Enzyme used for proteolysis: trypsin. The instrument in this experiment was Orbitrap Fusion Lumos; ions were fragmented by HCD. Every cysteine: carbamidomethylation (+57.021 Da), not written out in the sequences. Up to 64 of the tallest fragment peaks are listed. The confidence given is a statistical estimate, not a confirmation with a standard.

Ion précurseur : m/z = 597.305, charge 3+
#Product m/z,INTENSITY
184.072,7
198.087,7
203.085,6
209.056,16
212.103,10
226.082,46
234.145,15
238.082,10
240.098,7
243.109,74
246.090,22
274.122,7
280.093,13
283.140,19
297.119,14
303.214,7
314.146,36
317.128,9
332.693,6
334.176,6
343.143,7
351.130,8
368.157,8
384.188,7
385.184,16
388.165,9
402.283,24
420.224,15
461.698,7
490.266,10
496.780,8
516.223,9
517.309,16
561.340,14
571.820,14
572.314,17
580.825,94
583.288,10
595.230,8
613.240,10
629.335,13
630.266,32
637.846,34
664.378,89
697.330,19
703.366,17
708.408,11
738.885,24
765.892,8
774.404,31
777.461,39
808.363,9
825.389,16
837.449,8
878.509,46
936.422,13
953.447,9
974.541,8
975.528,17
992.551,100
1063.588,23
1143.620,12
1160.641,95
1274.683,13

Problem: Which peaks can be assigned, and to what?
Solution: 303.214 (y2), 402.283 (y3), 517.309 (y4), 664.378 (y5), 332.693 (y5++), 777.461 (y6), 878.509 (y7), 992.551 (y8), 496.780 (y8++), 1063.588 (y9), 1160.641 (y10), 580.825 (y10++), 1274.683 (y11), 637.846 (y11++), 703.366 (y12++), 738.885 (y13++), 774.404 (y14++), 243.109 (b2), 314.146 (b3), 385.184 (b4), 516.223 (b5), 630.266 (b6), 974.541 (y8-H2O), 975.528 (y8-NH3), 1143.620 (y10-NH3), 571.820 (y10-H2O++), 572.314 (y10-NH3++), 629.335 (y11-NH3++), 765.892 (y14-NH3++), 226.082 (b2-NH3), 297.119 (b3-NH3), 368.157 (b4-NH3), 613.240 (b6-NH3), 203.085 (int(AM)), 212.103 (int(NP)), 246.090 (int(MN)), 274.122 (int(AAM)), 283.140 (int(NPA)), 317.128 (int(AMN)), 343.143 (int(MNP)), 384.188 (int(PANT)), 388.165 (int(AAMN)), 490.266 (int(FDVK))

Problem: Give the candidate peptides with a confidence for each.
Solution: NQAAMNPANTIFDVKR, 99%

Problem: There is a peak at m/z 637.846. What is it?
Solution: The ion y11++ gives the peak at m/z 637.846; it corresponds to the last 11 residues (NPANTIFDVKR), charge 2+.